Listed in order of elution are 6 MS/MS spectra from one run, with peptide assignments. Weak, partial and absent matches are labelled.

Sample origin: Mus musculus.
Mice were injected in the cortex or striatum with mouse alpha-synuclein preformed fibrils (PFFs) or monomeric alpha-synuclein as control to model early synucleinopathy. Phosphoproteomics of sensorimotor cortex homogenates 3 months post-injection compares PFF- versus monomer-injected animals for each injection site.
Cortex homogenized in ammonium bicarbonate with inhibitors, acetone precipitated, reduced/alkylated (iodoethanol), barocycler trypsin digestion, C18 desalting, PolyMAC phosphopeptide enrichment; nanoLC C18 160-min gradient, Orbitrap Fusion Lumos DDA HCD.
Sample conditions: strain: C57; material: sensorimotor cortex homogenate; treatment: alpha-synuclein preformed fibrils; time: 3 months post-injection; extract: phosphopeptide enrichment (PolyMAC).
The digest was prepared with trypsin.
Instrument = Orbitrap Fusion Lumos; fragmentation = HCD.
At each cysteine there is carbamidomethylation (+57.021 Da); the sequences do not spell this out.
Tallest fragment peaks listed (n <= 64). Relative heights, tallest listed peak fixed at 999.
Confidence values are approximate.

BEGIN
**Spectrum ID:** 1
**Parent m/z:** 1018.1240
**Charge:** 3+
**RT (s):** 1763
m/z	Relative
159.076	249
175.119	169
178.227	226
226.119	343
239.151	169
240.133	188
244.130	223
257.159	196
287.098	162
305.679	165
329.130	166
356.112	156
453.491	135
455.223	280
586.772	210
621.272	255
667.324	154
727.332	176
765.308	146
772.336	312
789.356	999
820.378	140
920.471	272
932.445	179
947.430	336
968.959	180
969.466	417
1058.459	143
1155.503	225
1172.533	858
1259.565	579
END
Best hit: KQS[Phospho]EPNSMDKNAGQVVSPQSAPACAENK 0.45; KQSEPNS[Phospho]MDKNAGQVVSPQSAPACAENK 0.30; KQSEPNSMDKNAGQVVS[Phospho]PQSAPACAENK 0.15
From protein: Sodium-driven chloride bicarbonate exchanger (Slc4a10, Q5DTL9)
Peak labels for the leading candidate: {"621.272": "y5", "789.356": "y7 +PA", "947.430": "y9 +SA", "1172.533": "y11 +PQ", "586.772": "y11++", "1259.565": "y12 +S", "257.159": "b2 +KQ", "244.130": "y2-NH3", "772.336": "y7-NH3", "1058.459": "y10-NH3", "1155.503": "y11-NH3", "969.466": "y19-H2O++", "239.151": "b2-H2O", "240.133": "b2-NH3", "455.223": "b4-H3PO4", "159.076": "internal SA", "226.119": "internal PQ", "329.130": "internal PAC"}

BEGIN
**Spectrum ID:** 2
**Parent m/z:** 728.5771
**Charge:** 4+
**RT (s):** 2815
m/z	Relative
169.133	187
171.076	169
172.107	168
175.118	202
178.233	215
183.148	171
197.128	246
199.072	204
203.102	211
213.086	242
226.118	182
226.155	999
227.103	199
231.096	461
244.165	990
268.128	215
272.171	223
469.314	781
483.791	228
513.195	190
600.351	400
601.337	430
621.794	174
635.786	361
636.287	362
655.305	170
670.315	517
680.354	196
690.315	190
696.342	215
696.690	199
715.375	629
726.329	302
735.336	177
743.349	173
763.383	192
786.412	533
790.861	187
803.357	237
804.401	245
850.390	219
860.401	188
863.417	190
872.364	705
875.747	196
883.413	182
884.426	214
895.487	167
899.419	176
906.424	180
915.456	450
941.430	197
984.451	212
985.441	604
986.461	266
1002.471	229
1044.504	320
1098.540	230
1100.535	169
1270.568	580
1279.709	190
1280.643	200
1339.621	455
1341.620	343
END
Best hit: QADSETKEIITEEPS[Phospho]EEEADMPKPK 0.90
Modifications: phosphorylation on S15
Error: +2.2 ppm
From protein: Nucleolar RNA helicase 2 (Ddx21, Q9JIK5)
Order taken from the database: Q1-I9, I10-E16, P22-K23, P24-K25
Peak labels: {"244.165": "y2 +PK", "469.314": "y4 +PK", "600.351": "y5 +M", "715.375": "y6 +D", "786.412": "y7 +A", "915.456": "y8 +E", "1044.504": "y9 +E", "1002.471": "b9", "226.155": "y2-H2O", "621.794": "y11-H3PO4++", "1339.621": "y12-H3PO4", "670.315": "y12-H3PO4++", "906.424": "y16-H3PO4++", "513.195": "b5-H2O", "872.364": "b8-NH3", "984.451": "b9-H2O", "985.441": "b9-NH3", "1098.540": "b10-NH3", "172.107": "a2", "203.102": "internal ET-CO", "213.086": "internal ET-H2O", "227.103": "internal EP", "231.096": "internal ET"}

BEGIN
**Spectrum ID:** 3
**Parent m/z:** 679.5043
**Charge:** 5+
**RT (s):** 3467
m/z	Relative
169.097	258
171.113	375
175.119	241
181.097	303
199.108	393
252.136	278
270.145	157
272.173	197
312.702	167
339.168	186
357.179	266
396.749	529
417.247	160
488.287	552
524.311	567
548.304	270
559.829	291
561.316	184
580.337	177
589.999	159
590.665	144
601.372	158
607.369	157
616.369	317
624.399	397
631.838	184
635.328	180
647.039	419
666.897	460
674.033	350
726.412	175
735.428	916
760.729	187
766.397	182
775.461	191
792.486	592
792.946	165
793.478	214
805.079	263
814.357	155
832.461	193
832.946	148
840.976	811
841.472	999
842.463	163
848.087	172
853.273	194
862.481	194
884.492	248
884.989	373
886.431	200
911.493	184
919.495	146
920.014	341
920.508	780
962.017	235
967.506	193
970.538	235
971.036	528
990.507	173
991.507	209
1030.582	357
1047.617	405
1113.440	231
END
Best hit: APES[Phospho]DTGDEDQDQERDAVFLKDNHLAIER 0.60; APESDT[Phospho]GDEDQDQERDAVFLKDNHLAIER 0.30
From protein: Erythrocyte membrane protein band 4.1 like 1 (Epb41l1, E9PV14)
Peak labels for the leading candidate: {"175.119": "y1 +R", "417.247": "y3 +IE", "488.287": "y4 +A", "601.372": "y5 +L", "967.506": "y8 +DNH", "548.304": "y9++ +K", "766.397": "y19+++", "169.097": "b2 +AP", "853.273": "b8", "270.145": "a3"}

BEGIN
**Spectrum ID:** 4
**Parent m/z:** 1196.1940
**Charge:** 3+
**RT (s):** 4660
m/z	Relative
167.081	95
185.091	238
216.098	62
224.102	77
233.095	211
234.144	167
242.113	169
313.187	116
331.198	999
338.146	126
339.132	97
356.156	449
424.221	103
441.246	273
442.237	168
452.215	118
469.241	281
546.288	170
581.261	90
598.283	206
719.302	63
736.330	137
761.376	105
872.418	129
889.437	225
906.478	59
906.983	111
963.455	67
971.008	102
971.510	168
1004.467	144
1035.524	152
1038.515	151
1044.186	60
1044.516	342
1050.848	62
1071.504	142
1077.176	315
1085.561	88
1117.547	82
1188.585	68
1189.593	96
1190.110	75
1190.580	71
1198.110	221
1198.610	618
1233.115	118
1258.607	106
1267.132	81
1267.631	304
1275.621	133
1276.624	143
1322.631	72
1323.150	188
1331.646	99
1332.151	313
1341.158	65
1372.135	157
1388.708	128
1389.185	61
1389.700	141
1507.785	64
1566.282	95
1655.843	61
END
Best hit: EMPGS[Phospho]NIESS[Phospho]PEVEERPAVLSALDQSQSQPSK 0.45; EMPGSNIES[Phospho]S[Phospho]PEVEERPAVLSALDQSQSQPSK 0.25; EMPGS[Phospho]NIES[Phospho]SPEVEERPAVLSALDQSQSQPSK 0.15
From protein: Serine/arginine repetitive matrix protein 2 (Srrm2, Q8BTI8)
Peak labels for the leading candidate: {"234.144": "y2 +SK", "331.198": "y3 +P", "546.288": "y5 +SQ", "761.376": "y7 +SQ", "889.437": "y8 +Q", "1004.467": "y9 +D", "1117.547": "y10 +L", "1188.585": "y11 +A", "1275.621": "y12 +S", "1388.708": "y13 +L", "1655.843": "y16 +PAV", "906.478": "y17++ +R", "971.008": "y18++ +E", "1035.524": "y19++ +E", "1198.110": "y22++ +PEV", "313.187": "y3-H2O", "441.246": "y4-H2O", "872.418": "y8-NH3", "1189.593": "y22-NH3++", "233.095": "a2", "906.983": "y17++ iso1", "971.510": "y18++ iso1", "1198.610": "y22++ iso1", "1276.624": "y12 iso1", "1389.700": "y13 iso1"}

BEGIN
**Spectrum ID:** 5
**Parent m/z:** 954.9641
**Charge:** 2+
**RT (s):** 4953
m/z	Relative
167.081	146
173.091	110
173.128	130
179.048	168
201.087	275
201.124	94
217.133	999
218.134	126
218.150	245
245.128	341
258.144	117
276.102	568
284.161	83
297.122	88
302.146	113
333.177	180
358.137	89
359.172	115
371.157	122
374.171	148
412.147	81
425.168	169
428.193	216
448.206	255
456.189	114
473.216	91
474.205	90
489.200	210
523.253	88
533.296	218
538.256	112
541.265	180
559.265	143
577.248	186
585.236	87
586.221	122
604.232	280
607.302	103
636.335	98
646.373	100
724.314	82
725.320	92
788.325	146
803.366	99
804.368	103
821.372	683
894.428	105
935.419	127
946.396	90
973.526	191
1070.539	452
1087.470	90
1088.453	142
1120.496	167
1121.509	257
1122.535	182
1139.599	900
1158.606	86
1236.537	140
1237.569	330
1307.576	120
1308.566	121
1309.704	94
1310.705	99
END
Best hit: AETSLGIPS[Phospho]PTEISAEVK 0.90
Modifications: phosphorylation on S9
Error: +0.4 ppm
From protein: Protein FAM114A2 (Fam114a2, Q8VE88)
Order taken from the database: A1-E2, T3-G6, P8-S9, P10-E12, S14-K18
Peak labels: {"533.296": "y5", "646.373": "y6 +I", "973.526": "y9 +PTE", "1237.569": "y11 +PS[Phospho]", "201.087": "b2 +AE", "559.265": "b6", "1139.599": "y11-H3PO4", "1309.704": "y13-H3PO4", "371.157": "b4-H2O", "541.265": "b6-H2O", "173.091": "a2", "258.144": "internal SLG", "1310.705": "y13-H3PO4 iso1"}

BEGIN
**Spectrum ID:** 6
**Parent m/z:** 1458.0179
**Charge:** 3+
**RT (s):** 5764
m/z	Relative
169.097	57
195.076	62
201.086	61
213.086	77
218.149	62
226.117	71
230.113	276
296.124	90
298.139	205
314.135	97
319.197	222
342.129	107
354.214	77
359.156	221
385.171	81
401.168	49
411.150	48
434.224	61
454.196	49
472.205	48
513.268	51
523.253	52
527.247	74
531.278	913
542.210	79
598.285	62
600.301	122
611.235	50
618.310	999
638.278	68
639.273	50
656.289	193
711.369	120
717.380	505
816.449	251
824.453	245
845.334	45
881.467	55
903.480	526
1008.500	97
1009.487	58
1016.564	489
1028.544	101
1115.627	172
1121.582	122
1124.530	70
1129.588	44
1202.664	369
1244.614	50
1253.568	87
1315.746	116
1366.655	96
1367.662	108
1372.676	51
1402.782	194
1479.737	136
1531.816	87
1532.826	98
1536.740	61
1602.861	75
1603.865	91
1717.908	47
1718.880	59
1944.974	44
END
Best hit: TQEPAEPQKDELLGFTDQSFS[Phospho]PEDAESLSVLSVVSPDTAK 0.75; TQEPAEPQKDELLGFTDQS[Phospho]FSPEDAESLSVLSVVSPDTAK 0.15; TQEPAEPQKDELLGFT[Phospho]DQSFSPEDAESLSVLSVVSPDTAK 0.10
From protein: Microtubule-associated protein 1A (Map1a, Q9QYR6)
Peak labels for the leading candidate: {"218.149": "y2 +AK", "319.197": "y3 +T", "434.224": "y4 +D", "531.278": "y5 +P", "618.310": "y6 +S", "717.380": "y7 +V", "816.449": "y8 +V", "903.480": "y9 +S", "1016.564": "y10 +L", "1115.627": "y11 +V", "1202.664": "y12 +S", "1315.746": "y13 +L", "1402.782": "y14 +S", "1531.816": "y15 +E", "1602.861": "y16 +A", "1717.908": "y17 +D", "230.113": "b2 +TQ", "359.156": "b3 +E", "527.247": "b5 +PA", "656.289": "b6 +E", "1009.487": "b9 +PQK", "1124.530": "b10 +D", "1253.568": "b11 +E", "1366.655": "b12 +L", "1479.737": "b13 +L", "1536.740": "b14 +G", "513.268": "y5-H2O", "600.301": "y6-H2O", "213.086": "b2-NH3", "342.129": "b3-NH3", "638.278": "b6-H2O", "169.097": "internal PA", "201.086": "internal AE", "226.117": "internal PQ", "296.124": "internal PDT-H2O", "298.139": "internal EPA", "314.135": "internal PDT", "354.214": "internal PQK", "385.171": "internal PDTA", "401.168": "internal SPDT", "523.253": "internal PAEPQ", "542.210": "internal PEDAE", "598.285": "internal PQKDE", "711.369": "internal PQKDEL", "1367.662": "b12 iso1", "1532.826": "y15 iso1", "1603.865": "y16 iso1"}